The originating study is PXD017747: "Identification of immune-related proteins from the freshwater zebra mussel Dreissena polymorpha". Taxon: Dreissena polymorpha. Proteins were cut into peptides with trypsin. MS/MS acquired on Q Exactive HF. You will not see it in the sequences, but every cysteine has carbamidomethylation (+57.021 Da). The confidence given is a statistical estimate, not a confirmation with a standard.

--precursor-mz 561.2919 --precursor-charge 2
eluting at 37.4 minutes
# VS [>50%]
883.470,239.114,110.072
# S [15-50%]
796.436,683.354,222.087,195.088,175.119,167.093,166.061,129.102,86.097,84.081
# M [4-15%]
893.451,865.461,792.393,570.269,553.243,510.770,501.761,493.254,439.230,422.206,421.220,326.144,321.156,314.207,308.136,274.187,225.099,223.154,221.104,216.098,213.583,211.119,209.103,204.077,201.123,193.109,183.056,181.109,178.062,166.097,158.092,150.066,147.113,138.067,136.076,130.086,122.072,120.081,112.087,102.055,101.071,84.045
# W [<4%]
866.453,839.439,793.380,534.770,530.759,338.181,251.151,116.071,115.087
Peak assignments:
| m/z | ion |
|---|---|
| 86.097 | Imm-L/I |
| 110.072 | Imm-H |
| 112.087 | Imm-R-NH3 |
| 136.076 | Imm-Y |
| 158.092 | y1-NH3 |
| 175.119 | y1 |
| 201.123 | int. SL |
| 211.119 | a2 |
| 221.104 | b2-H2O |
| 225.099 | int. HS |
| 239.114 | b2 |
| 308.136 | b3-H2O |
| 314.207 | int. SLL |
| 321.156 | y2-NH3 |
| 326.144 | b3 |
| 338.181 | y2 |
| 421.220 | b4-H2O |
| 422.206 | y3-NH3 |
| 439.230 | b4 |
| 501.761 | y8-H2O²⁺ |
| 510.770 | y8²⁺ |
| 553.243 | y4-NH3 |
| 570.269 | y4 |
| 683.354 | b6 |
| 796.436 | y6 |
| 865.461 | y7-H2O |
| 866.453 | y7-NH3 |
| 883.470 | y7 |
Call: THSLLMTYR
How sure: confident, 99%
PTMs: none
Formula: C49H80N14O14S
Precursor error: -0.6 ppm
Bonds covered: 8 of 8
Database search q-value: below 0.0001
Protein: Integrin beta (DPMN_058430, A0A9D4C1R3)
Protein positions: 109-117